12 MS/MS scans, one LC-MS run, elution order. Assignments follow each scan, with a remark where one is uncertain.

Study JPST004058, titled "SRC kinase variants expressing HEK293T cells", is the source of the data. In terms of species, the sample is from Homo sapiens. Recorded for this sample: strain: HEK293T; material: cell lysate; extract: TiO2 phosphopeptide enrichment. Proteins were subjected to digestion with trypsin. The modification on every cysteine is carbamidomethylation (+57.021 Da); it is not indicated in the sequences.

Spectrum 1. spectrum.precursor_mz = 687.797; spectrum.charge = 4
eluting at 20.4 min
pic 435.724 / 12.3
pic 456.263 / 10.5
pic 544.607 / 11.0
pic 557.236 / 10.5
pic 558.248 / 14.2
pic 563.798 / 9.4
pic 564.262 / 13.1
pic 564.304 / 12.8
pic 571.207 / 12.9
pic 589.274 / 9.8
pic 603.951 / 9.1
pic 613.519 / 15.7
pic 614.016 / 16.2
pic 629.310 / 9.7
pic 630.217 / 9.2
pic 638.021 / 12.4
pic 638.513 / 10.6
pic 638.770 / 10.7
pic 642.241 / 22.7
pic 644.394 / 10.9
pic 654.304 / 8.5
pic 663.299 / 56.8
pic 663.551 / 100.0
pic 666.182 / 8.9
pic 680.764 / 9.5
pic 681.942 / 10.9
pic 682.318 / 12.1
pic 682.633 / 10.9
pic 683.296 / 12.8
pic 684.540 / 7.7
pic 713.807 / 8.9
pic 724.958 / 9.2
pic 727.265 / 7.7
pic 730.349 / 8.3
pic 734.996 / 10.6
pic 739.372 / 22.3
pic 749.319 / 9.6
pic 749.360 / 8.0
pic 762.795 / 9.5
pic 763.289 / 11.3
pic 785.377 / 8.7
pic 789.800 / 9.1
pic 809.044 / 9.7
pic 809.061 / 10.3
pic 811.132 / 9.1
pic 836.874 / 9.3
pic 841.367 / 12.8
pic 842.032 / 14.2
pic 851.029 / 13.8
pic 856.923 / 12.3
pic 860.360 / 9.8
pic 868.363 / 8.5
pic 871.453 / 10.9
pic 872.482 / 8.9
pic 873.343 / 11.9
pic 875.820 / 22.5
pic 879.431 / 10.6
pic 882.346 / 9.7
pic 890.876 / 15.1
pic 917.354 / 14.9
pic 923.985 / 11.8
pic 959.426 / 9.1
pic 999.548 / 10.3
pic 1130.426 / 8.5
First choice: KAPSASDS[Phospho]DSKADS[Phospho]DGAKPEPVAMAR 10%; else KAPSASDS[Phospho]DS[Phospho]KADSDGAKPEPVAMAR 10%; else KAPS[Phospho]ASDSDSKADS[Phospho]DGAKPEPVAMAR 10%; else KAPS[Phospho]ASDSDS[Phospho]KADSDGAKPEPVAMAR 10%; else something unlisted 60%
The doubt is over which residue is modified.
What each peak is (best match):
| m/z | ion |
|---|---|
| 435.72 | y8++ |
| 563.80 | y11++ |
| 564.26 | b12-H3PO4++ |
| 564.30 | y11++ isotope |
| 603.95 | y17+++ |
| 663.30 | p-H3PO4++++ |
| 663.55 | p-H3PO4++++ isotope |
| 683.30 | p-H2O++++ |
| 762.80 | b15-H3PO4++ |
| 841.37 | b9-H3PO4 |
| 875.82 | b17++ |
| 890.88 | b18-H3PO4++ |

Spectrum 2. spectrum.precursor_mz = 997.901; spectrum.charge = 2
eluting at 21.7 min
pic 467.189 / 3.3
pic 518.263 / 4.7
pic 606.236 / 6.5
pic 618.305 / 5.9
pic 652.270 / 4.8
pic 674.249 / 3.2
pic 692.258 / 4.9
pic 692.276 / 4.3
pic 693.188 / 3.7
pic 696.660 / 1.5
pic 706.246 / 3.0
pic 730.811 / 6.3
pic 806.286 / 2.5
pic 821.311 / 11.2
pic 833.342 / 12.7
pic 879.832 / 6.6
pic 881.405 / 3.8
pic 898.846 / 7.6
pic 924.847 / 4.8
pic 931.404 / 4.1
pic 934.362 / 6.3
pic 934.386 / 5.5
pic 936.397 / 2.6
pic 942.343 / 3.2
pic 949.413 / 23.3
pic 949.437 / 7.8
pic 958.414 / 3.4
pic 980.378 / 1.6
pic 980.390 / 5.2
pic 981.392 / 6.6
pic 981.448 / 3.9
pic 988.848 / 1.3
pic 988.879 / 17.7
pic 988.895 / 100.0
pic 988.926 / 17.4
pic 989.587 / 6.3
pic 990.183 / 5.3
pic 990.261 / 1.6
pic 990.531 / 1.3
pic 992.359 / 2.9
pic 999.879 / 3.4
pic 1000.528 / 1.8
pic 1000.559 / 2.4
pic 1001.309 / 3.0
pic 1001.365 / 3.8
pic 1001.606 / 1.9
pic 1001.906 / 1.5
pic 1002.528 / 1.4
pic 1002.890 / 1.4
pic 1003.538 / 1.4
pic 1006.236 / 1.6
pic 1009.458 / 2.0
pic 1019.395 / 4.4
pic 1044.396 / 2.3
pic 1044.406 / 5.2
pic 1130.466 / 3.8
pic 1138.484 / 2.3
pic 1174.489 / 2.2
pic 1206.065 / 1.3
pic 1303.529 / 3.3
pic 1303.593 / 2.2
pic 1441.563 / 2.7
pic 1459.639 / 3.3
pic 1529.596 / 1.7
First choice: EAEHLY[Phospho]HTLESSY[Phospho]QK 65%; else EAEHLY[Phospho]HTLESS[Phospho]YQK 15%; else EAEHLY[Phospho]HTLES[Phospho]SYQK 10%
The doubt is over which residue is modified.
What each peak is (best match):
| m/z | ion |
|---|---|
| 467.19 | b4 |
| 652.27 | b10++ |
| 674.25 | y5-H2O |
| 692.26 | y5 |
| 821.31 | y6 |
| 833.34 | y12++ |
| 924.85 | b14++ |
| 934.39 | y7 |
| 942.34 | b7-H2O |
| 988.90 | p-H2O++ |
| 1174.49 | b9 |
| 1303.53 | b10 |

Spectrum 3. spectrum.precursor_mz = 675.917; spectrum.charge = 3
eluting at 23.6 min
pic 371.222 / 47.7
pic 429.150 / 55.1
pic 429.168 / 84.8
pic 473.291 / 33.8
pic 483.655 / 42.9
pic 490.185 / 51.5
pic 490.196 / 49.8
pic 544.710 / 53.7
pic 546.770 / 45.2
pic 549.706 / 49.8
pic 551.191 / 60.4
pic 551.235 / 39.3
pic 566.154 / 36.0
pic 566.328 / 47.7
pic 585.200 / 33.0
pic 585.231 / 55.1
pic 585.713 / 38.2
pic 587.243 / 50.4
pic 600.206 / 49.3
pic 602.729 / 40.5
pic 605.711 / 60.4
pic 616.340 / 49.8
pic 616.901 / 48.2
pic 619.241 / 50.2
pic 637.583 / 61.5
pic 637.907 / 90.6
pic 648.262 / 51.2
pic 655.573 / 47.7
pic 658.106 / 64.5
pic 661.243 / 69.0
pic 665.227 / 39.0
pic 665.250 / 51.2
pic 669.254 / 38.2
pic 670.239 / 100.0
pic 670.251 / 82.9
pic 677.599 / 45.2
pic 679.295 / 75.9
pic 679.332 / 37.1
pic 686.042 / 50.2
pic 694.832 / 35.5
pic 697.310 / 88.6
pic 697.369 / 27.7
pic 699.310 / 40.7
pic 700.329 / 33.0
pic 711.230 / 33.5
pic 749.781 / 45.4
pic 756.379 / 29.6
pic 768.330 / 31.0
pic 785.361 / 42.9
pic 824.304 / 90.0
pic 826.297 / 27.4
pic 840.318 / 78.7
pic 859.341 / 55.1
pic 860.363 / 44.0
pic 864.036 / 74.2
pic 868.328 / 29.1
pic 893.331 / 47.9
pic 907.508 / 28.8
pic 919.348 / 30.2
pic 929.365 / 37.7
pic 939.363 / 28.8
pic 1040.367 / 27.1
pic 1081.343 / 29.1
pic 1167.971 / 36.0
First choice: DGTGHY[Phospho]LCNACGLY[Phospho]HK 60%; else something unlisted 40%
What each peak is:
| m/z | ion |
|---|---|
| 429.17 | y6++ |
| 483.66 | b8-H2O++ |
| 585.20 | b10++ |
| 665.23 | b11++ |
| 670.24 | p-NH3+++ |
| 697.31 | y5 |
| 824.30 | b7 |
| 840.32 | y6-NH3 |
| 868.33 | y13-NH3++ |
| 1081.34 | b9-NH3 |

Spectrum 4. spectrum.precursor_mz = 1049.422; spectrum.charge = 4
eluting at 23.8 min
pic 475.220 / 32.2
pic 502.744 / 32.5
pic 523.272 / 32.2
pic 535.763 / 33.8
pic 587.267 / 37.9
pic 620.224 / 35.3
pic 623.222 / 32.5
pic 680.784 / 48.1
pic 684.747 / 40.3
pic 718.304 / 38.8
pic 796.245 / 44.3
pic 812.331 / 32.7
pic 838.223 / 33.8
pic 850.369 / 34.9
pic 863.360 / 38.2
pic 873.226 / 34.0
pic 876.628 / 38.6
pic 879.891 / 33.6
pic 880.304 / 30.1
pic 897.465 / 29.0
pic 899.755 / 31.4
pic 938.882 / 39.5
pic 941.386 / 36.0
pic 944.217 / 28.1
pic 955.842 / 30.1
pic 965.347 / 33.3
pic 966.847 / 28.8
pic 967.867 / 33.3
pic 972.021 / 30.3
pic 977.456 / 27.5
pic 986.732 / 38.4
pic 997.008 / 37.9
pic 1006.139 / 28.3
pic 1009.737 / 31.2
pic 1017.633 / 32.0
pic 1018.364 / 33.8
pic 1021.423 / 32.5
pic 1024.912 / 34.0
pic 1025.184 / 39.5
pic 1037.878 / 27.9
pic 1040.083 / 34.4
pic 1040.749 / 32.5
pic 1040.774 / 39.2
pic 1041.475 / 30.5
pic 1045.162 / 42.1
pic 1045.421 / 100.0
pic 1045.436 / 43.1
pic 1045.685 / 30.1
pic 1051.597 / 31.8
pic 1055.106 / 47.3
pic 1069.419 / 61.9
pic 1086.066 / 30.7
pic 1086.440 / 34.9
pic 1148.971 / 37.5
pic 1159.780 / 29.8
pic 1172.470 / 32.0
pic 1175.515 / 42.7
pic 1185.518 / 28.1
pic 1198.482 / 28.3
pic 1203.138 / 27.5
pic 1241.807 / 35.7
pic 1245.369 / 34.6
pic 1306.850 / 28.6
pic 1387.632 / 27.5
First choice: not identified

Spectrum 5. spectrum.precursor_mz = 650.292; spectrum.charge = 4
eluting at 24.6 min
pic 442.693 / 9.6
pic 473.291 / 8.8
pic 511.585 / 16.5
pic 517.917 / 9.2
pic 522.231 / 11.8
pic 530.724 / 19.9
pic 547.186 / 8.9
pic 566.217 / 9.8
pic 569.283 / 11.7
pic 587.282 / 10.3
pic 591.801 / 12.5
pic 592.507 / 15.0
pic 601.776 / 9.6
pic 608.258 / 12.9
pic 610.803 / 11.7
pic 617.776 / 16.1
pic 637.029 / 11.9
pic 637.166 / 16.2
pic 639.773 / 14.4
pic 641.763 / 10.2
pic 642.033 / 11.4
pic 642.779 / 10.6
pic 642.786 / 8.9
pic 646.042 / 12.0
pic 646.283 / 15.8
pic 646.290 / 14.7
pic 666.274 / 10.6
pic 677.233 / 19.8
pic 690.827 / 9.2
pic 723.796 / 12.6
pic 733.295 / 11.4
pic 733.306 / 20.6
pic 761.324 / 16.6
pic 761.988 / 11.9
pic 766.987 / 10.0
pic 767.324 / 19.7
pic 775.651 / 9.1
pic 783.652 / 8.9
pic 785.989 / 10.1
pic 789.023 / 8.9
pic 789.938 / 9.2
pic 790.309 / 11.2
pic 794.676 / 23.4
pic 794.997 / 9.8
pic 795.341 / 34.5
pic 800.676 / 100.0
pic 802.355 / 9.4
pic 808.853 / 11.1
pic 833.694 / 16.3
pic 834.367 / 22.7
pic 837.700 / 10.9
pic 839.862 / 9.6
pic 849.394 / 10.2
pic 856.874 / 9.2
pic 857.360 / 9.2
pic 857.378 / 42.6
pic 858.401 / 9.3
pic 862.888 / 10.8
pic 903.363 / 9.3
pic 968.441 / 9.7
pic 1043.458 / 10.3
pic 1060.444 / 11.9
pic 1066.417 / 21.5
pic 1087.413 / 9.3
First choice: VVTTNY[Phospho]KPVANHQYNIEY[Phospho]ER 80%; else something unlisted 20%
What each peak is:
| m/z | ion |
|---|---|
| 511.59 | b13+++ |
| 547.19 | y3 |
| 646.04 | p-NH3++++ |
| 646.29 | p-NH3++++ isotope |
| 666.27 | y9++ |
| 733.31 | y16+++ |
| 766.99 | y17+++ |
| 767.32 | y17+++ isotope |
| 800.68 | y18+++ |
| 833.69 | y19+++ |
| 856.87 | y13++ |
| 903.36 | y6 |
| 1066.42 | y7 |

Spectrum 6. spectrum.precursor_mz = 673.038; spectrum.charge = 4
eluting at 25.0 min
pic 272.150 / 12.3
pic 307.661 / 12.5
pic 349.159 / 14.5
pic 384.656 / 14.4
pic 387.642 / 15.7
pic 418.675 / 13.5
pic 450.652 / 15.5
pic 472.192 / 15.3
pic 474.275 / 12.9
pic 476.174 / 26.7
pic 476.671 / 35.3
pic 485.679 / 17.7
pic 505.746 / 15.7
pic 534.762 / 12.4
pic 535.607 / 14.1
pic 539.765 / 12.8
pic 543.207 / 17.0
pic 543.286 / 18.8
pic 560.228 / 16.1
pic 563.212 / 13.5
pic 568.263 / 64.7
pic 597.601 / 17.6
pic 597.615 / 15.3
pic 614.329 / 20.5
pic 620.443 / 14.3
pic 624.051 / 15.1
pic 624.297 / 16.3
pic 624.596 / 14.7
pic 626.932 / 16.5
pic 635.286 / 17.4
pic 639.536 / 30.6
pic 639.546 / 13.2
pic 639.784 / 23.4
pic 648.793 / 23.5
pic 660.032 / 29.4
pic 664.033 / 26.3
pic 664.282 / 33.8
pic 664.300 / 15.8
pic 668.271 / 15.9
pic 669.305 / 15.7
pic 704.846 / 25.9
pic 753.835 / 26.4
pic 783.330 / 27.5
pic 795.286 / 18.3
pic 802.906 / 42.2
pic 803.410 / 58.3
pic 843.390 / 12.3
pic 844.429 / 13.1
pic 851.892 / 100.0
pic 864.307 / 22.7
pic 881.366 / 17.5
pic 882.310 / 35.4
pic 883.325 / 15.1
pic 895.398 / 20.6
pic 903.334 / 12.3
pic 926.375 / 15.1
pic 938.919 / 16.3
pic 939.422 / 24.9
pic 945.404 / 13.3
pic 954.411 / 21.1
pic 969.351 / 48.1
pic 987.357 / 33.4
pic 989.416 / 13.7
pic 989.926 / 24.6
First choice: TRS[Phospho]WDSSSPVDRPEPEAAS[Phospho]PTTR 40%; else TRSWDS[Phospho]SSPVDRPEPEAAS[Phospho]PTTR 20%; else T[Phospho]RSWDSSSPVDRPEPEAAS[Phospho]PTTR 15%; else something unlisted 25%
The doubt is over which residue is modified.
What each peak is (best match):
| m/z | ion |
|---|---|
| 272.15 | y5-H3PO4++ |
| 307.66 | y6-H3PO4++ |
| 474.28 | y4 |
| 476.17 | int. WDSS |
| 543.29 | y5-H3PO4 |
| 568.26 | y15+++ |
| 614.33 | y6-H3PO4 |
| 704.85 | y13-H3PO4++ |
| 753.84 | y13++ |
| 783.33 | y7 |
| 795.29 | b6-H2O |
| 802.91 | y15-H3PO4++ |
| 803.41 | y15-H3PO4++ isotope |
| 843.39 | y15-NH3++ |
| 851.89 | y15++ |
| 882.31 | b7-H2O |
| 895.40 | y16++ |
| 938.92 | y17++ |
| 939.42 | y17++ isotope |
| 945.40 | b16-NH3++ |
| 969.35 | b8-H2O |
| 987.36 | b8 |
| 989.42 | b17++ |
| 989.93 | b17++ isotope |

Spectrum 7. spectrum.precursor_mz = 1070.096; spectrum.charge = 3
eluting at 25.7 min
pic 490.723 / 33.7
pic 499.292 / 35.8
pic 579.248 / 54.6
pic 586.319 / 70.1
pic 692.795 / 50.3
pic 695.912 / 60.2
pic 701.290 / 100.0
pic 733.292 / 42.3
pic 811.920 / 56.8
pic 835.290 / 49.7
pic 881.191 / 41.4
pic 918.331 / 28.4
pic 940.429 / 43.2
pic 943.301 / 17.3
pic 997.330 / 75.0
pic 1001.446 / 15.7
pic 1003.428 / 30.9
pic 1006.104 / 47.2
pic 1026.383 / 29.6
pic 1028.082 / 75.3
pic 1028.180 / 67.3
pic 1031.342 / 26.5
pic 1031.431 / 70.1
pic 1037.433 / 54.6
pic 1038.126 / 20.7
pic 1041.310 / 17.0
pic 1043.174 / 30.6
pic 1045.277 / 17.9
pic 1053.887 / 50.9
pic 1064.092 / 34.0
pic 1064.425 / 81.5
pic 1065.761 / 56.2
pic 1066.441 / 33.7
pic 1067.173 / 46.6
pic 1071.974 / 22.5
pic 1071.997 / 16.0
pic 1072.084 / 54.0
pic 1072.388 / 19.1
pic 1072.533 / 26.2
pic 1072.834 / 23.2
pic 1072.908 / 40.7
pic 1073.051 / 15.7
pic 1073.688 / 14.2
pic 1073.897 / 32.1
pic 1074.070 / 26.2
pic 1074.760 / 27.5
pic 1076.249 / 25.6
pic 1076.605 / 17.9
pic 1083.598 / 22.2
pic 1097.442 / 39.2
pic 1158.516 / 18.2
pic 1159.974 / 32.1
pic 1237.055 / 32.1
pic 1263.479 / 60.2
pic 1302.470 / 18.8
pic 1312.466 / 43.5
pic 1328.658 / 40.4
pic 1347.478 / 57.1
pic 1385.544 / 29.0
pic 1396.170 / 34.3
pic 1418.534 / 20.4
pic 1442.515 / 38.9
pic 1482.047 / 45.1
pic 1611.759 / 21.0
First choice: KVVDYSQFQES[Phospho]DDADEDY[Phospho]GRDSGPPTK 25%; else KVVDY[Phospho]SQFQESDDADEDY[Phospho]GRDSGPPTK 20%; else KVVDYS[Phospho]QFQESDDADEDY[Phospho]GRDSGPPTK 15%; else something unlisted 40%
The doubt is over which residue is modified.
What each peak is (best match):
| m/z | ion |
|---|---|
| 499.29 | y5 |
| 579.25 | y10++ |
| 586.32 | y6 |
| 701.29 | y12++ |
| 1026.38 | b17++ |
| 1037.43 | p-H3PO4+++ |
| 1064.09 | p-H2O+++ |
| 1064.43 | p-NH3+++ |
| 1072.39 | y19-H3PO4++ |
| 1302.47 | y22++ |
| 1482.05 | y25-H2O++ |

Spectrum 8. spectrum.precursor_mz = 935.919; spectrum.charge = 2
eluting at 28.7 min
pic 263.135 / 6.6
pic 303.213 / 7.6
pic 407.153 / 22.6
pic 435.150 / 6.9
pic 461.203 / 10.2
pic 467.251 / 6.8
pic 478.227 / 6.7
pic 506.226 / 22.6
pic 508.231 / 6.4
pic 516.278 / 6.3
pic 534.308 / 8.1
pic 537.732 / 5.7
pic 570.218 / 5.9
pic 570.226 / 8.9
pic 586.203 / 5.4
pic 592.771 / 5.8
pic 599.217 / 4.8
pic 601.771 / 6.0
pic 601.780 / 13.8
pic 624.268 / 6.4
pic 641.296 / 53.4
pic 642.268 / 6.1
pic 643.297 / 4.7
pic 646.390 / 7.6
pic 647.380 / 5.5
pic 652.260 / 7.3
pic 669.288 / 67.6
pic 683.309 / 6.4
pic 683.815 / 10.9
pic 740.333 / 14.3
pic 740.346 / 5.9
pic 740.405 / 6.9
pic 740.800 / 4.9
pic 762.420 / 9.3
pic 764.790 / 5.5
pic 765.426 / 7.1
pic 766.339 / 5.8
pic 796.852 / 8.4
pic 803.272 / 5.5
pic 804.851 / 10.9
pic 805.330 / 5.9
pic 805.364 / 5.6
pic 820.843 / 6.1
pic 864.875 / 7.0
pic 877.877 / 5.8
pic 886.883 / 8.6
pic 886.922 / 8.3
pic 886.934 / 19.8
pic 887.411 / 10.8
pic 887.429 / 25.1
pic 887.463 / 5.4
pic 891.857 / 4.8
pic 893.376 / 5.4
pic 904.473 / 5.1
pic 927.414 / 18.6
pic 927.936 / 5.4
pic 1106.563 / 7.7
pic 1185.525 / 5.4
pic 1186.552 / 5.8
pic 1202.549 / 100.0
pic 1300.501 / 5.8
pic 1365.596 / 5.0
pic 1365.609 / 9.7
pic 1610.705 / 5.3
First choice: VYENYPTY[Phospho]DLTERK 99%
What each peak is:
| m/z | ion |
|---|---|
| 263.14 | b2 |
| 303.21 | y2 |
| 478.23 | a4 |
| 506.23 | b4 |
| 516.28 | y4-NH3 |
| 570.22 | int. YENY |
| 592.77 | y9-H2O++ |
| 601.78 | y9++ |
| 641.30 | a5 |
| 646.39 | y5 |
| 652.26 | b5-NH3 |
| 669.29 | b5 |
| 683.31 | y10++ |
| 740.33 | y11++ |
| 766.34 | b6 |
| 804.85 | y12++ |
| 877.88 | y13-NH3++ |
| 886.93 | p-H3PO4++ |
| 887.43 | p-H3PO4++ isotope |
| 927.41 | p-NH3++ |
| 1185.53 | y9-NH3 |
| 1202.55 | y9 |
| 1365.61 | y10 |

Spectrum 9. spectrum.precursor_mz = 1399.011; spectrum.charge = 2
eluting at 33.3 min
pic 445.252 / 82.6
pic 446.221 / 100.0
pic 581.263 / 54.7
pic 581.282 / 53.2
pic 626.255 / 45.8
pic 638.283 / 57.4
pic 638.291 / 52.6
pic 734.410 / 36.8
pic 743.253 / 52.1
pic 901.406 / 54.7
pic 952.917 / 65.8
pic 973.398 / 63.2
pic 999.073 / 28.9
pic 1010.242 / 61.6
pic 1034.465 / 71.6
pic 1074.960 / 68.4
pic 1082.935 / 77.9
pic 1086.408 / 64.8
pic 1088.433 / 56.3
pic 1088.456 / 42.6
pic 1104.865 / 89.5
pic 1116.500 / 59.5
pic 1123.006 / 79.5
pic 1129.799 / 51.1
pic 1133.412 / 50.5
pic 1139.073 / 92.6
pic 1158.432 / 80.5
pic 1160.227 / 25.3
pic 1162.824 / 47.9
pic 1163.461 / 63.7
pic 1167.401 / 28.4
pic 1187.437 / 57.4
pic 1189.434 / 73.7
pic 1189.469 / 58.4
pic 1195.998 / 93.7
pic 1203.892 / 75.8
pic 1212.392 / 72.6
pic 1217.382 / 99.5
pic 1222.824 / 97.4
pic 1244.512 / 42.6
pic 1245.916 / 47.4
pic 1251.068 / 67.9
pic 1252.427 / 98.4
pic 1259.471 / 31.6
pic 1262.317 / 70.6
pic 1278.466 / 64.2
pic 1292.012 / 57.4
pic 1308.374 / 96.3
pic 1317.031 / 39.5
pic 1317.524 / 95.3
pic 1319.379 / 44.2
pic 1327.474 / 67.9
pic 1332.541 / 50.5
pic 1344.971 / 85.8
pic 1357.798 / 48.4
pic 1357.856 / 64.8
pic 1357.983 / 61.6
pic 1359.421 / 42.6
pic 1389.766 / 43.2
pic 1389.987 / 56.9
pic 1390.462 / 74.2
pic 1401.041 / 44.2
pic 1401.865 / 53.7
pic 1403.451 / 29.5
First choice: GAYGGGYGGYDDYNGYNDGY[Phospho]GFGSDR 20%; else GAYGGGYGGYDDY[Phospho]NGYNDGYGFGSDR 15%; else GAYGGGYGGYDDYNGY[Phospho]NDGYGFGSDR 15%; else GAYGGGYGGYDDYNGYNDGYGFGS[Phospho]DR 10%; else something unlisted 40%
The doubt is over which residue is modified.
What each peak is (best match):
| m/z | ion |
|---|---|
| 581.26 | y5 |
| 626.26 | b7 |
| 638.29 | y6 |
| 1133.41 | b12 |
| 1167.40 | y10 |
| 1187.44 | y21-H2O++ |
| 1278.47 | b13-H2O |
| 1389.99 | p-H2O++ |

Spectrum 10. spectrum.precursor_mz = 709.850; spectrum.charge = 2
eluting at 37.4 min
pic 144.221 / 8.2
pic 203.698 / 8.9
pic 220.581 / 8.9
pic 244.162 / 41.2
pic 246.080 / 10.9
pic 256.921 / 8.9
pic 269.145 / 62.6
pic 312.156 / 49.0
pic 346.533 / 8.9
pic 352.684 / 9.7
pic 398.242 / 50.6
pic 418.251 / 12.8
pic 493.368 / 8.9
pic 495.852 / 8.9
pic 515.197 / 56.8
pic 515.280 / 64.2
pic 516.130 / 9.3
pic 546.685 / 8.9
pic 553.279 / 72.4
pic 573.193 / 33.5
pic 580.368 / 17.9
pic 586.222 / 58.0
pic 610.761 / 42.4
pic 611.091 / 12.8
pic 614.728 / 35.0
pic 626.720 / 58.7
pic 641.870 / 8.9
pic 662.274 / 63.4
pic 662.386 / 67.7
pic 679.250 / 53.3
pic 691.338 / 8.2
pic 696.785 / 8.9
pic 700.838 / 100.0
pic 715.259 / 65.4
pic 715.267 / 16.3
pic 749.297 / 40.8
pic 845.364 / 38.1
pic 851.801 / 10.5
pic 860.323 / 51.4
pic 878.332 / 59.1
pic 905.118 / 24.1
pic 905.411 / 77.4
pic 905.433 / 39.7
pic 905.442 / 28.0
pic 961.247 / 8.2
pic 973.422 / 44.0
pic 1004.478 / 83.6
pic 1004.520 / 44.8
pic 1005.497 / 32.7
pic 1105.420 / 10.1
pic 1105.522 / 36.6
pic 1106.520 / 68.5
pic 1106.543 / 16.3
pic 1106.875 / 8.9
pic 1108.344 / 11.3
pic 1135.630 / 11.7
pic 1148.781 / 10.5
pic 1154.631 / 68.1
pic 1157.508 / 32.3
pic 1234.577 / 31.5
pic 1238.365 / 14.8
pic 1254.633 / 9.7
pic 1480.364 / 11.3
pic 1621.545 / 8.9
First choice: AIETVY[Phospho]AAYLPK 95%
What each peak is:
| m/z | ion |
|---|---|
| 244.16 | y2 |
| 553.28 | y9++ |
| 573.19 | int. ETVY[Phospho] |
| 662.39 | y6 |
| 700.84 | p-H2O++ |
| 905.41 | y7 |
| 1004.48 | y8 |
| 1105.52 | y9 |
| 1157.51 | b10-H2O |
| 1234.58 | y10 |

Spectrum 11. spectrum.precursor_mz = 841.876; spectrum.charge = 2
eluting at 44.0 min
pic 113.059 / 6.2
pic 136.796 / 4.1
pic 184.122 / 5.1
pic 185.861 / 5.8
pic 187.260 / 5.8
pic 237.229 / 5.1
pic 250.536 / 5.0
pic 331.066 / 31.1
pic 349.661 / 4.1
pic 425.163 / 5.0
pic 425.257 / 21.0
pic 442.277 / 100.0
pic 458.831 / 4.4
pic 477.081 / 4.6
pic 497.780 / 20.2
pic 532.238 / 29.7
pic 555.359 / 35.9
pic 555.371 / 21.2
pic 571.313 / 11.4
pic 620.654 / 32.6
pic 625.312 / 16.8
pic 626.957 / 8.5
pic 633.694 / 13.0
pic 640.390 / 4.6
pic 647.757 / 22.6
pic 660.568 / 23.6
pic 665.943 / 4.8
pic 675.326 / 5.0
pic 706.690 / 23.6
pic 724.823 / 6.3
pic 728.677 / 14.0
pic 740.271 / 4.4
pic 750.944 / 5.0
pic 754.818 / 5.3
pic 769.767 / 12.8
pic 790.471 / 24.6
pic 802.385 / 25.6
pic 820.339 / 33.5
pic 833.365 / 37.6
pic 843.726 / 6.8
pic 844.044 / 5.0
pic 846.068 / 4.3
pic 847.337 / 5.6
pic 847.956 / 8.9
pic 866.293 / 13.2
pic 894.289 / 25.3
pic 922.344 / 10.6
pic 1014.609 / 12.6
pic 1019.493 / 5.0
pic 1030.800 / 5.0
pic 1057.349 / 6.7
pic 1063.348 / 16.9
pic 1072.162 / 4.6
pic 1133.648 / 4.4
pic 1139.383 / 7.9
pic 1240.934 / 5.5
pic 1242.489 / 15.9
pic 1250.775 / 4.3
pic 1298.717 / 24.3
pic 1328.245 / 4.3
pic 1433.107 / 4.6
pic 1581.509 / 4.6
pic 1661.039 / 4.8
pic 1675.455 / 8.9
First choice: [Gln->pyro-Glu]-QWY[Phospho]ESHYALPLGR 65%; else [Gln->pyro-Glu]-QWYESHY[Phospho]ALPLGR 15%; else [Gln->pyro-Glu]-QWYES[Phospho]HYALPLGR 10%
The doubt is over which residue is modified.
What each peak is (best match):
| m/z | ion |
|---|---|
| 425.26 | y4-NH3 |
| 442.28 | y4 |
| 555.36 | y5 |
| 754.82 | b12++ |
| 833.37 | p-NH3++ |
| 866.29 | a6 |
| 894.29 | b6 |
| 1057.35 | b7 |

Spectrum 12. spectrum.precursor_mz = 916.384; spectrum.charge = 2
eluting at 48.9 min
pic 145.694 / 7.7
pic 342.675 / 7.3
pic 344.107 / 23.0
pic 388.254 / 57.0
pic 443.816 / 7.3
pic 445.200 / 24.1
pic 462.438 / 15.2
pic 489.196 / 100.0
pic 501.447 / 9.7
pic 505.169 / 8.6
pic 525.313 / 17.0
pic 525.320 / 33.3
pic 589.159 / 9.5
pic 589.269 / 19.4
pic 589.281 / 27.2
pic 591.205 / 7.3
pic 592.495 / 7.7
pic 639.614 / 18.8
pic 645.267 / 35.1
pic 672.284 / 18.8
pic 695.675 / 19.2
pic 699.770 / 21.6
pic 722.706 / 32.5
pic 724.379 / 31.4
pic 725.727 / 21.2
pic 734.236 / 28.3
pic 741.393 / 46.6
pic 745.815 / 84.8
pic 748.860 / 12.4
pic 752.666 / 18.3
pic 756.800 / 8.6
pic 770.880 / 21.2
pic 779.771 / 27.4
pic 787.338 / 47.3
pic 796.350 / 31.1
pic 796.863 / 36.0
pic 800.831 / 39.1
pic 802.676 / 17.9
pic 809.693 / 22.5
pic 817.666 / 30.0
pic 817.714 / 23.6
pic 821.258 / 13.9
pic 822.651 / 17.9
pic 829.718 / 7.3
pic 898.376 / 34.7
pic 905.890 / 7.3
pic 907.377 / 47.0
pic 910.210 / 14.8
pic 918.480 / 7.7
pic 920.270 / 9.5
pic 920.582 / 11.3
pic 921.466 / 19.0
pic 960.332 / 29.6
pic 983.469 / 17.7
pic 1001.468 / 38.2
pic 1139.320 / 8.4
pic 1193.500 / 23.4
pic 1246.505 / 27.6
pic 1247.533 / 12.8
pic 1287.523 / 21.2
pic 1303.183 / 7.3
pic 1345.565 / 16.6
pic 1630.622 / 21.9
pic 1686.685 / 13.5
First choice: [Gln->pyro-Glu]-QETFVY[Phospho]EMESHAIGK 99%
What each peak is:
| m/z | ion |
|---|---|
| 388.25 | y4 |
| 489.20 | b4 |
| 525.31 | y5 |
| 672.28 | y11++ |
| 741.39 | y7 |
| 745.82 | y12++ |
| 787.34 | y13-H2O++ |
| 796.35 | y13++ |
| 907.38 | p-H2O++ |
| 960.33 | b7 |
| 983.47 | y9-H2O |
| 1001.47 | y9 |